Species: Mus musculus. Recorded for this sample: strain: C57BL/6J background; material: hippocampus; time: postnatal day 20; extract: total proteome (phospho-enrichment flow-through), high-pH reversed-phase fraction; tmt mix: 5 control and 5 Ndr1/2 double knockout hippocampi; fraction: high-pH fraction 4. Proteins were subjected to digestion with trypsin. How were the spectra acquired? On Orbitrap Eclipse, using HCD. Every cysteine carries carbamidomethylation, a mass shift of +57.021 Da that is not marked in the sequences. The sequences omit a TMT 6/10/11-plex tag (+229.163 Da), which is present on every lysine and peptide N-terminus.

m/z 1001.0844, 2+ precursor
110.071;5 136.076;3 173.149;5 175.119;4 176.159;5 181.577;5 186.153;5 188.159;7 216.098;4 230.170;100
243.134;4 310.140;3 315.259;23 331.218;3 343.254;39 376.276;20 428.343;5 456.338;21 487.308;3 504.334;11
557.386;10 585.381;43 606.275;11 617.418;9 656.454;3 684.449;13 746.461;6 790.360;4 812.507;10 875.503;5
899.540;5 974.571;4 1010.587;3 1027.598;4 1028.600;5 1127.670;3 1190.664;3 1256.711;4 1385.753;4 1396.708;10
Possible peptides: {"LLEVQSQVEELQK": 0.99}
Chemical formula: C83[13C]8H155N19[15N]2O28
Calculated monoisotopic mass: 2000.1560 Da
Precursor error: -0.9 ppm
Species: Mus musculus
Measured neutral mass: 2000.154 Da
Order not shown by the fragments: none
Identified fragments: 376.276 is y1 | 504.334 is y2 | 617.418 is y3 | 746.461 is y4 | 875.503 is y5 | 974.571 is y6 | 343.254 is b1 | 456.338 is b2 | 585.381 is b3 | 684.449 is b4 | 812.507 is b5 | 899.540 is b6 | 1027.598 is b7 | 487.308 is y2-NH3 | 315.259 is a1 | 428.343 is a2 | 557.386 is a3 | 656.454 is a4 | 216.098 is int(QS) | 243.134 is int(LE) | 230.170 is cleaved tag | 1028.600 is b7 13C